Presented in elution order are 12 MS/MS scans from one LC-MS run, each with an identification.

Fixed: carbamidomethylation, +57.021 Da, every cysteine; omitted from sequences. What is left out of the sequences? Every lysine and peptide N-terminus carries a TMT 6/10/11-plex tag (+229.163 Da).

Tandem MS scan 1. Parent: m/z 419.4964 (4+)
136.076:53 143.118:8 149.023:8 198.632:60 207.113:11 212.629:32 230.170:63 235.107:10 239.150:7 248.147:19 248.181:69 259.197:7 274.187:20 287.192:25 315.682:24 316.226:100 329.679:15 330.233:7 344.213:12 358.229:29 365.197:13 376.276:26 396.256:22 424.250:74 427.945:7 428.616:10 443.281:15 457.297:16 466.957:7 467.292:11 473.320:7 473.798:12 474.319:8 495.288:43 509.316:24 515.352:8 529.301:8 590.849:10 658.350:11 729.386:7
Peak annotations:
Y immonium 136.076
int(AY-CO) 207.113
b2^2+ 212.629
tag ion 230.170
int(AY) 235.107
b3^2+ 248.147
a1 259.197
b1 287.192
y3^2+ 316.226
b4^2+ 329.679
b5^2+ 365.197
y1 376.276
a2 396.256
b2 424.250
a3 467.292
y6^2+ 473.798
b3 495.288
y7^2+ 509.316
y2-NH3 515.352
y8^2+ 590.849
b4 658.350
b5 729.386
Rank 1: GHAYAVTDVRK
Conf.: 99%

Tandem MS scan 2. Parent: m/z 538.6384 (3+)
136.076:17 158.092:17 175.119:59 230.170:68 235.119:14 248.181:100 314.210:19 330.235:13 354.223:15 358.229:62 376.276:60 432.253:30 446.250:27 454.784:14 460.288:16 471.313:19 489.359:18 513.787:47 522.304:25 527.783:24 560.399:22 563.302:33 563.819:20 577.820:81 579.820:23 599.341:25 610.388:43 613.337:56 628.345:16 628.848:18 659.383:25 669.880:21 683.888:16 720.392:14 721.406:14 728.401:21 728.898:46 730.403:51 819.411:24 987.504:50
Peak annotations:
y1-NH3 158.092
y1 175.119
tag ion 230.170
b3^2+ 314.210
a1 330.235
b4-NH3^2+ 354.223
b1 358.229
y4 460.288
b2 471.313
b7^2+ 513.787
y10-H2O^2+ 563.302
b8^2+ 577.820
b3-NH3 610.388
b9^2+ 613.337
y11^2+ 628.848
y6 659.383
b10^2+ 669.880
y7 819.411
y9 987.504
Rank 1: QLRPACAQALTR
Conf.: 90%

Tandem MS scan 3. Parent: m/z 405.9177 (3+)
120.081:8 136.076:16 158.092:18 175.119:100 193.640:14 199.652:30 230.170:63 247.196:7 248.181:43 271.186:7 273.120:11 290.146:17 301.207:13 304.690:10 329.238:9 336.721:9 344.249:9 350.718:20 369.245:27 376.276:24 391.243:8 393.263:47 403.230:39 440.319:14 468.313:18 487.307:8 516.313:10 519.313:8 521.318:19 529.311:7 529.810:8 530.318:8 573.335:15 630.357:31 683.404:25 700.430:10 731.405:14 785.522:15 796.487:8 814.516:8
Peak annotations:
y1-NH3 158.092
y1 175.119
b1^2+ 193.640
tag ion 230.170
y2-NH3 273.120
y2 290.146
b5^2+ 350.718
y3 403.230
b2-NH3 468.313
y4 516.313
b8^2+ 521.318
y5 573.335
y6 630.357
b5-NH3 683.404
b5 700.430
y7 731.405
b6-NH3 796.487
Rank 1: RVTGGLLDR
Conf.: 99%

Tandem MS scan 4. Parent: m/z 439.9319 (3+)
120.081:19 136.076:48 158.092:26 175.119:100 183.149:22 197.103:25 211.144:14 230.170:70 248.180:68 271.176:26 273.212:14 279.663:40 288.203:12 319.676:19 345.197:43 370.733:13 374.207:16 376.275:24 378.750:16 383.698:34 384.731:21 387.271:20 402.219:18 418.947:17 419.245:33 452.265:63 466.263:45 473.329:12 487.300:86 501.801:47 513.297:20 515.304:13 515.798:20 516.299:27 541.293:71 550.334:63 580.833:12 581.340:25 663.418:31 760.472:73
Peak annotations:
Y immonium 136.076
y1-NH3 158.092
y1 175.119
int(PL-CO) 183.149
int(PL) 211.144
tag ion 230.170
y2-NH3 271.176
b3^2+ 279.663
y2 288.203
b4-NH3^2+ 319.676
b1 345.197
int(PLY) 374.207
b5^2+ 384.731
y3 387.271
b2 402.219
b6^2+ 466.263
y8^2+ 487.300
b7^2+ 515.798
b3-NH3 541.293
y4 550.334
y5 663.418
y6 760.472
Rank 1: DGRPLYVLR
Conf.: 99%

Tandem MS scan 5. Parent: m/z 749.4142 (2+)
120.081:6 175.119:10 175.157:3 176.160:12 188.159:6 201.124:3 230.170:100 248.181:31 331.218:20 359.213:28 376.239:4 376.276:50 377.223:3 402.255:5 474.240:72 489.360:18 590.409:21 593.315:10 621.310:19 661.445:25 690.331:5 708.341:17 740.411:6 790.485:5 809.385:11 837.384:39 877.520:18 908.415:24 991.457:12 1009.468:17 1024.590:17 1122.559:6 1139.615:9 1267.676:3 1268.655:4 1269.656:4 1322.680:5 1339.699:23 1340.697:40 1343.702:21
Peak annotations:
F immonium 120.081
tag ion 230.170
a1 331.218
b1 359.213
y1 376.276
b2 474.240
y2 489.360
y3 590.409
a3 593.315
b3 621.310
y4 661.445
b4-H2O 690.331
b4 708.341
p-H2O^2+ 740.411
y5 790.485
a5 809.385
b5 837.384
y6 877.520
b6 908.415
b7-H2O 991.457
b7 1009.468
y7 1024.590
b8 1122.559
y8 1139.615
Rank 1: EDFSEATLK
Conf.: 99%

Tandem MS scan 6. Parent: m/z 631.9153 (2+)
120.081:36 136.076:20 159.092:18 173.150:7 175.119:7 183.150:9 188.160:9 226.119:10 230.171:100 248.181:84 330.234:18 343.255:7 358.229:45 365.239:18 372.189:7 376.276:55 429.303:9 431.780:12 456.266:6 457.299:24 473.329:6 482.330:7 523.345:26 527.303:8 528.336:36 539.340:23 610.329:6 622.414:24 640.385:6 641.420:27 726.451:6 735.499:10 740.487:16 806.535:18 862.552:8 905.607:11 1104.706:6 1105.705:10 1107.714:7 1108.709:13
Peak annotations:
F immonium 120.081
tag ion 230.171
a1 330.234
b1 358.229
y1 376.276
a2 429.303
b2 457.299
y2 523.345
b3 528.336
y3 622.414
b4 641.420
y4 735.499
b5 740.487
y5 806.535
y6 905.607
Rank 1: QVAIVFK
Conf.: 99%

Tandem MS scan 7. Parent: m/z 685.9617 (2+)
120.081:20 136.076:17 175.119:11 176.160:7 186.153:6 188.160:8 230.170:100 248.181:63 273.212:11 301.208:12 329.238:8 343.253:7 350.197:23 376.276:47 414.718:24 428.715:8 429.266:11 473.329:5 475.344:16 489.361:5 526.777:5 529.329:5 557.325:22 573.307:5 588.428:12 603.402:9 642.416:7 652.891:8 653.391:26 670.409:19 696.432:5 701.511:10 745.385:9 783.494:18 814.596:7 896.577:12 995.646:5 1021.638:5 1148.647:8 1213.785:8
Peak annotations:
tag ion 230.170
a1 273.212
b1 301.208
y1 376.276
b2 429.266
y2 475.344
a3 529.329
b3 557.325
y3 588.428
a4 642.416
b4 670.409
y4 701.511
b5 783.494
y5 814.596
b6 896.577
b7 995.646
Rank 1: AQQLLLVK
Conf.: 99%

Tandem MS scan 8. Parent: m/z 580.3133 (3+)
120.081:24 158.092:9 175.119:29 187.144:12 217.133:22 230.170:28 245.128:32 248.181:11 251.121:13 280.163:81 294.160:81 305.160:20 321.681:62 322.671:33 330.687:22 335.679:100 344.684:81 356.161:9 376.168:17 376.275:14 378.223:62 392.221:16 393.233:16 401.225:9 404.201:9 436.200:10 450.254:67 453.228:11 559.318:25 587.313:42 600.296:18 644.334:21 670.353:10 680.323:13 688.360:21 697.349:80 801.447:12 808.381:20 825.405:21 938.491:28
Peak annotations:
F immonium 120.081
y1-NH3 158.092
y1 175.119
int(PF-CO) 217.133
tag ion 230.170
int(PF) 245.128
b3^2+ 294.160
y2-NH3 305.160
b4-H2O^2+ 335.679
b4^2+ 344.684
int(PFM) 376.168
b5-H2O^2+ 392.221
b1 393.233
b5^2+ 401.225
y3-NH3 436.200
b2 450.254
y3 453.228
a3 559.318
b3 587.313
y4 600.296
b4-H2O 670.353
y5-NH3 680.323
b4 688.360
y5 697.349
b5 801.447
y6-NH3 808.381
y6 825.405
y7 938.491
Rank 1: YGHTLIQPFMFR
Conf.: 99%

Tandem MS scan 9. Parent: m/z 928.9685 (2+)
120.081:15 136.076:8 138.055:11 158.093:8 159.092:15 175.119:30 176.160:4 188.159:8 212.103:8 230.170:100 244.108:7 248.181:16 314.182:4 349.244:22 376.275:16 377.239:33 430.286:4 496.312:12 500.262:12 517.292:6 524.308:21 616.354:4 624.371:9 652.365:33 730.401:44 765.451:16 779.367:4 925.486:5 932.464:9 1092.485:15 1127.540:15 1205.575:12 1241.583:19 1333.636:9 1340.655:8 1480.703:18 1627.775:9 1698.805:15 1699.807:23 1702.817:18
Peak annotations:
F immonium 120.081
y1-NH3 158.093
W immonium 159.092
y1 175.119
tag ion 230.170
int(WG) 244.108
y3-NH3 314.182
a1 349.244
b1 377.239
a2 496.312
y4-NH3 500.262
y4 517.292
b2 524.308
y5 616.354
a3 624.371
b3 652.365
y6 730.401
b4 765.451
b5 925.486
y8 932.464
y9 1092.485
b7 1127.540
y10 1205.575
b8 1241.583
y11 1333.636
b9 1340.655
y12 1480.703
Rank 1: FFQLCSDNVWGVR
Conf.: 99%

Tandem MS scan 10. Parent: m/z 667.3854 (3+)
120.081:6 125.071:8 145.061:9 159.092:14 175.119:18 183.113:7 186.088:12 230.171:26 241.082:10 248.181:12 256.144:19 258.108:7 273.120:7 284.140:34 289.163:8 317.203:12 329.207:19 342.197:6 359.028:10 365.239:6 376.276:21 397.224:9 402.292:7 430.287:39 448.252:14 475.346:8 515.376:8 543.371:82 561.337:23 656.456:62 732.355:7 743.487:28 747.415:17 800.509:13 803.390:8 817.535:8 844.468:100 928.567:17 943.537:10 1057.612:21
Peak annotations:
int(SG) 145.061
W immonium 159.092
y1 175.119
int(GQ) 186.088
tag ion 230.171
int(PW-CO) 256.144
int(QE) 258.108
int(SGQ) 273.120
int(PW) 284.140
b1 317.203
int(PWL) 397.224
a2 402.292
b2 430.287
y4 448.252
a3 515.376
b3 543.371
y5 561.337
b4 656.456
b5 743.487
y6 747.415
b6 800.509
y7 844.468
b7 928.567
y8 943.537
b8 1057.612
Rank 1: SLLLSGQEVPWLSSVR
Conf.: 99%

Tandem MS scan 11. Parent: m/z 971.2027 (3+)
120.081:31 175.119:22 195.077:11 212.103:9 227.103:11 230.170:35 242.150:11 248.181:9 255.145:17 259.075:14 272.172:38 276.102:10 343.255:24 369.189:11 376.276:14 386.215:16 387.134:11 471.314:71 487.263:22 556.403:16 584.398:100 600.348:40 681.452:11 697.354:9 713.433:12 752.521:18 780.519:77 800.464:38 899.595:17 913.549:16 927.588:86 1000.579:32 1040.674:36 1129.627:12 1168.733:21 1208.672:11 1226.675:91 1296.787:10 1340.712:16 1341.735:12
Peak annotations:
F immonium 120.081
y1 175.119
int(NP) 212.103
int(PE) 227.103
tag ion 230.170
int(QL) 242.150
y2-NH3 255.145
y2 272.172
int(QM(ox)) 276.102
b1 343.255
y3-NH3 369.189
y3 386.215
b2 471.314
y4 487.263
a3 556.403
b3 584.398
y5 600.348
b4 681.452
y6 713.433
a5 752.521
b5 780.519
y7 800.464
a6 899.595
y8 913.549
b6 927.588
y9 1000.579
b7 1040.674
y10 1129.627
b8 1168.733
y11-H2O 1208.672
y11 1226.675
b9 1296.787
y12 1340.712
Rank 1: LQLPVFLQQM(ox)QNPESLSILTNPR
Conf.: 99%

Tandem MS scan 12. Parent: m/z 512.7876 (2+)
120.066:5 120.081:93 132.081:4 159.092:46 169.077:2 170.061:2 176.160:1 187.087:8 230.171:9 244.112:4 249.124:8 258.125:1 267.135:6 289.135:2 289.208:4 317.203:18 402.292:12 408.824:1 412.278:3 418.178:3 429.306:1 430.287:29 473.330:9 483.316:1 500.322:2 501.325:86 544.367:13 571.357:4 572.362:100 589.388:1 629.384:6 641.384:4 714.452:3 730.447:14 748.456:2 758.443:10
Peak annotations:
y1 120.066
F immonium 120.081
W immonium 159.092
tag ion 230.171
y2-H2O 249.124
int(AW) 258.125
y2 267.135
a1 289.208
b1 317.203
a2 402.292
b2-H2O 412.278
b2 430.287
a3 473.330
b3-H2O 483.316
b3 501.325
a4 544.367
b4 572.362
a5 730.447
b5 758.443
Rank 1: SIAAWFT
Conf.: 99%

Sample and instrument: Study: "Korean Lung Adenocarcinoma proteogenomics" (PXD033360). The sample material stems from Homo sapiens. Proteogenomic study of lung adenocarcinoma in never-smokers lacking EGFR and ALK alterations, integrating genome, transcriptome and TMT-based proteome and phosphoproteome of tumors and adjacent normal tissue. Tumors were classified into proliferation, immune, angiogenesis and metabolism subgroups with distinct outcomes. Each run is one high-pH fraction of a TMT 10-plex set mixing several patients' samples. Digestion was done with trypsin. Mass spectrometer Q Exactive, fragmentation HCD.